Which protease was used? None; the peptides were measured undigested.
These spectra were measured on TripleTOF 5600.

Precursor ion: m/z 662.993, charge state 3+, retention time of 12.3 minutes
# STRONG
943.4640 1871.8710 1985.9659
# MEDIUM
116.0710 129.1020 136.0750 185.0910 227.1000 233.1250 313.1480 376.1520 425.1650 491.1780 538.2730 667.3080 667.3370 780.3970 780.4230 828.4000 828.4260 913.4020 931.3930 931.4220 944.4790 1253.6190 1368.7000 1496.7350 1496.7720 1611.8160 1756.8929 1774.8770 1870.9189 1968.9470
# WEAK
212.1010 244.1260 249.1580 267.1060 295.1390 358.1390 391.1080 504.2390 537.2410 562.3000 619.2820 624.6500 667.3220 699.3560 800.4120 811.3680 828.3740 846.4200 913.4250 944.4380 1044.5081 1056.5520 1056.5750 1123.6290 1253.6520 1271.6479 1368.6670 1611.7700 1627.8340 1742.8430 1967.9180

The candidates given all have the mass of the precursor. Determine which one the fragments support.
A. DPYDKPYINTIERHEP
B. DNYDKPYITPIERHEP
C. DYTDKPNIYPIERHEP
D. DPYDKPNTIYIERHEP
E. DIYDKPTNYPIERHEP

D - DPYDKPNTIYIERHEP. Matched fragment ions of the b and y series: 14 for A, 6 for B, 6 for C, 18 for D and 6 for E.

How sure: 0.99
Annotated peaks:
b15 1871.8710
y7 943.4640
y11 1368.7000
y6 780.3970
imm(Y) 136.0750
y14 1774.8770
y13 1611.8160
b8 931.4220
b3 376.1520
b4 491.1780
a2 185.0910
y12 1496.7720
y2-18 227.1000
y7 M+1 944.4790
y4 538.2730
b8-18 913.4020
y1 116.0710
y14-18 1756.8929
y10-18 1253.6190
int(PNT) 313.1480
y15^3+ 624.6500
int(YIER) 562.3000
b14 1742.8430
int(PN) 212.1010
y5 667.3220
int(DK) 244.1260
int(PNT-18) 295.1390
b9 1044.5081
y10 1271.6479
y8 1056.5520
int(HE) 267.1060
b5 619.2820
int(PYDK) 504.2390
b3-18 358.1390